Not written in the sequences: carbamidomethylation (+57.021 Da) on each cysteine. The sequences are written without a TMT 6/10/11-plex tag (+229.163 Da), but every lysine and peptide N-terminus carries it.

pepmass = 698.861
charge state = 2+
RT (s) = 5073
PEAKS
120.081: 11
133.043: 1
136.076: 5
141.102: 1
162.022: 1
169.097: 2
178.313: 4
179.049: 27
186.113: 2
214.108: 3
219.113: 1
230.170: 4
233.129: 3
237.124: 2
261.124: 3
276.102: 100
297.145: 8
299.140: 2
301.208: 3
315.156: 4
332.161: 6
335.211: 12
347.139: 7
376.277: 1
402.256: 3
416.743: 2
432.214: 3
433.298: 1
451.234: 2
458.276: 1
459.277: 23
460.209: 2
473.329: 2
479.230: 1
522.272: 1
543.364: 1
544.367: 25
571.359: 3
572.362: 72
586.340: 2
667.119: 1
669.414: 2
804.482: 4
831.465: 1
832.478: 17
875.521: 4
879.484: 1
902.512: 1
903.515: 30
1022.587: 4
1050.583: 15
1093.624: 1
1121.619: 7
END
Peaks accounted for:
179.049,y1
276.102,y2
347.139,y3
301.208,b1
402.256,b2
459.277,b3
572.362,b4
669.414,b5
832.478,b6
903.515,b7
1050.583,b8
1121.619,b9
544.367,a4
804.482,a6
875.521,a7
1022.587,a8
1093.624,a9
141.102,internal AP-CO
169.097,internal AP
219.113,internal AF
233.129,internal PY-CO
261.124,internal PY
332.161,internal PYA
479.230,internal PYAF
120.081,imm F
133.043,imm C(cam)
136.076,imm Y
230.170,cleaved tag
Best hit: ATGIPYAFAPC
How sure: high
PTMs: only the fixed ones
Elemental formula: C62[13C]4H98N13[15N]O17S
Calculated mass: 1395.7060 Da
Share of listed intensity explained: 86%
Backbone bonds with an ion: 10 of 10
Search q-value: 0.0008
Observed mass: 1395.707 Da
Residues whose order the peaks leave open: none

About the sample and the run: Taxon: Arabidopsis thaliana. Conditions of this sample: strain: Col-4; material: seedlings; genotype: wild type; medium: half-strength Murashige and Skoog, 1% sucrose, agar; fraction: 5. Digestion was done with trypsin. Instrument: Orbitrap Fusion Lumos; fragmentation: HCD.